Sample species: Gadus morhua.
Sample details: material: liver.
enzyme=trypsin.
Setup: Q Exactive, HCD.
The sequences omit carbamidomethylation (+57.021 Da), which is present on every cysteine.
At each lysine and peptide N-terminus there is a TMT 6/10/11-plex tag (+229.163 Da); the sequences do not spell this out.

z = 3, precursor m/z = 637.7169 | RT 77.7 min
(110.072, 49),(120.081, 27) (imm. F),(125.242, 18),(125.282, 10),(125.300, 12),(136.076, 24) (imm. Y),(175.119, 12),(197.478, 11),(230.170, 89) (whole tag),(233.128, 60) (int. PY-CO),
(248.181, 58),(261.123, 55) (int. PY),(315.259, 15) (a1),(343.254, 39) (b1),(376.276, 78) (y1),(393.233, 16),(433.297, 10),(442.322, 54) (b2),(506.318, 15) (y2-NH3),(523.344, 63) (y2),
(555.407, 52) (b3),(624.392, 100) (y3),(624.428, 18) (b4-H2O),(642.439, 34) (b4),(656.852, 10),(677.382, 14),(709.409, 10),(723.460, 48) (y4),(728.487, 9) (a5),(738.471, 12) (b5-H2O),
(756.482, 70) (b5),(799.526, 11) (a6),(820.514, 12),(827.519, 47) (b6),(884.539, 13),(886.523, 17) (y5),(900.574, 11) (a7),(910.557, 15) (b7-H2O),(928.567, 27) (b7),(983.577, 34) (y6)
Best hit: LVLSNATPYVTFK
Estimated confidence: 0.99
Calculated monoisotopic mass: 1910.1283 Da | Precursor error: +0.3 ppm | Share of listed intensity explained: 80% | Source protein: Pyridine nucleotide-disulfide oxidoreductase domain-containing protein 2 (pyroxd2, A0A8C4ZQJ1) | Location: 335-347 | Species: Gadus morhua | Observed mass: 1910.129 Da | Order not fixed by the main ion series: none